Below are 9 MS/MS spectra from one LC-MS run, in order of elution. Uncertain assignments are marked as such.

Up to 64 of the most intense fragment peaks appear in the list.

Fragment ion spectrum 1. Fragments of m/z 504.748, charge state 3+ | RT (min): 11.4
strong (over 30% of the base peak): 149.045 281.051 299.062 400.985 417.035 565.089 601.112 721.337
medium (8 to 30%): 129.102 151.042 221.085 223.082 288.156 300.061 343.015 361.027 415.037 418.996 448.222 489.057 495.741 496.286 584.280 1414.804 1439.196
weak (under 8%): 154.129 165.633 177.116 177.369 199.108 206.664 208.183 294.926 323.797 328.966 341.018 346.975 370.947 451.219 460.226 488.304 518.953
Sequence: unassigned

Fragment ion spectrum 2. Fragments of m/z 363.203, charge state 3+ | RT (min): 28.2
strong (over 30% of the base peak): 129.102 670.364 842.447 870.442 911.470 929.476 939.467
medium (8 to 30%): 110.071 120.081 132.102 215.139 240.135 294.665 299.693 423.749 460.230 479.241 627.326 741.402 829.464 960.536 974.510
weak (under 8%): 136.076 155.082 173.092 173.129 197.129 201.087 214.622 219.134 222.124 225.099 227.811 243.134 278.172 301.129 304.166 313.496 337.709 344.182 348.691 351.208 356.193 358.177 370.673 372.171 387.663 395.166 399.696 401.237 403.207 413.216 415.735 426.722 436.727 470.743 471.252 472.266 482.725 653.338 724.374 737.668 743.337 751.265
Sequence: none found

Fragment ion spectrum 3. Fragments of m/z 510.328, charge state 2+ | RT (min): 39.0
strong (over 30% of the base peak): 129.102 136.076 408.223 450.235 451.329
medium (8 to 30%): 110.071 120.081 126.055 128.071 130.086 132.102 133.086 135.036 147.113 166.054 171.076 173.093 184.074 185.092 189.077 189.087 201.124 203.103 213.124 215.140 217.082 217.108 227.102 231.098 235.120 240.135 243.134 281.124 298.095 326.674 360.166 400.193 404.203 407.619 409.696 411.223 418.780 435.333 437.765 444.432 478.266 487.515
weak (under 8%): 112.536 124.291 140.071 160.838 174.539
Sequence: unknown

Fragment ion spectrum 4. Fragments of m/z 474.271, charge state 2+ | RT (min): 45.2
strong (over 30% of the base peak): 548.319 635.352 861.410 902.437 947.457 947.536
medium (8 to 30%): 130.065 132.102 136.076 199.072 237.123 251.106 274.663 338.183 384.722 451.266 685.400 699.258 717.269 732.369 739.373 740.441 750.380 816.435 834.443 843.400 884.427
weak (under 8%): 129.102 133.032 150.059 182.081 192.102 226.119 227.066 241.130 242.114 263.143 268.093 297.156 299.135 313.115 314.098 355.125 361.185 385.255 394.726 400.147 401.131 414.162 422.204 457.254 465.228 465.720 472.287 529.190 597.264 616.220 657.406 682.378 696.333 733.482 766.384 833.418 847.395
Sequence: no peptide assigned

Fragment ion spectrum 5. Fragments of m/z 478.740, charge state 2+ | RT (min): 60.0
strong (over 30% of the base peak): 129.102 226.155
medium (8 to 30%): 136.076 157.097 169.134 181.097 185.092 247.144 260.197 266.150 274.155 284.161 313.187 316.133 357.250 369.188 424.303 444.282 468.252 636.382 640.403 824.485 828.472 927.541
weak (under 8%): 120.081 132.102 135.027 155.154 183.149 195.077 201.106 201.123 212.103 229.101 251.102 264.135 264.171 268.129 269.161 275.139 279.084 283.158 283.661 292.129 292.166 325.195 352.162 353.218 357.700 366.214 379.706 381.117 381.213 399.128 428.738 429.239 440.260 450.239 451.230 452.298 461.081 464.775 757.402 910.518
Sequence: no confident match

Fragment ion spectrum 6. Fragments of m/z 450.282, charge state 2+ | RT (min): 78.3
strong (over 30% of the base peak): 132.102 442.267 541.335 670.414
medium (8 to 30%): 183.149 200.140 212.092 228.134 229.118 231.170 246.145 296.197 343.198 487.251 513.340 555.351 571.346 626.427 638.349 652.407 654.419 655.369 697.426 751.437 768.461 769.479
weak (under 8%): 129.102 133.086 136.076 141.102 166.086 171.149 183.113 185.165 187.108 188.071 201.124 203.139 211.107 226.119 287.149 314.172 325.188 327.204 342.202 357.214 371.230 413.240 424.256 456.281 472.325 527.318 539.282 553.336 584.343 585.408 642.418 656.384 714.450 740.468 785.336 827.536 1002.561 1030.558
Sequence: no peptide assigned

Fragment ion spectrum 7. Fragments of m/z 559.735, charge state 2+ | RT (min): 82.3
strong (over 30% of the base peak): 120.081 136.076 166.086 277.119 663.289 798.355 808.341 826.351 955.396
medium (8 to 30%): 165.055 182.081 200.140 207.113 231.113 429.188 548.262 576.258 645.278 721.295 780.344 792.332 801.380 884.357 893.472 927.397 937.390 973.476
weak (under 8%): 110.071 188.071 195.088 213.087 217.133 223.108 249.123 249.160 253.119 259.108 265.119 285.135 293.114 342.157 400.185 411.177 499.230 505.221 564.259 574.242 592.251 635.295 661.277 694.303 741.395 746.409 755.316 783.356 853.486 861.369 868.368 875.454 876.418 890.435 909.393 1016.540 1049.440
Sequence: unknown

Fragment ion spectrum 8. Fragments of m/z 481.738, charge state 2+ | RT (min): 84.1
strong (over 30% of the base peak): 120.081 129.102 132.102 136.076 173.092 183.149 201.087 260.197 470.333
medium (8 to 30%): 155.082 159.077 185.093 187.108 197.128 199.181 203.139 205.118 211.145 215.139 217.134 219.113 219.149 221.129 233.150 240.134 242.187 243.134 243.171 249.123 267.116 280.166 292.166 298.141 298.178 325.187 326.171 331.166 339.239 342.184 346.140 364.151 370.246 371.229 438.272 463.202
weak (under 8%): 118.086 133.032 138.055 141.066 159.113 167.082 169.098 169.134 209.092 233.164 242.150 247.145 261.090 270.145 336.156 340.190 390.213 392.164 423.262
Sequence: unknown

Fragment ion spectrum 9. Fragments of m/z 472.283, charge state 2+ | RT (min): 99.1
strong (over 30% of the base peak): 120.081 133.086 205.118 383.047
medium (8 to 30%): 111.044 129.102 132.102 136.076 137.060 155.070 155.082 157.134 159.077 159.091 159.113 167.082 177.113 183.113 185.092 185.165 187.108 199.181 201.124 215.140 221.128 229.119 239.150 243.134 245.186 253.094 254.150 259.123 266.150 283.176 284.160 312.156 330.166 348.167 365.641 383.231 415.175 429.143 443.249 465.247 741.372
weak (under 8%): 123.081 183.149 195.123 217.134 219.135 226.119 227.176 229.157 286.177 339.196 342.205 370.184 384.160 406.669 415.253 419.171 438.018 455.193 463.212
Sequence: not identified

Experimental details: Source organism: Homo sapiens. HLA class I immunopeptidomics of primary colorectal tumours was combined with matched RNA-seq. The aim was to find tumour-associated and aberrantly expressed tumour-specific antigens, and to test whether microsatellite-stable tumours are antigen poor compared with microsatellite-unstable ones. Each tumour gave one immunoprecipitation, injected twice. No enzymatic digestion preceded the measurement of these peptides. The instrument used was Orbitrap Ascend.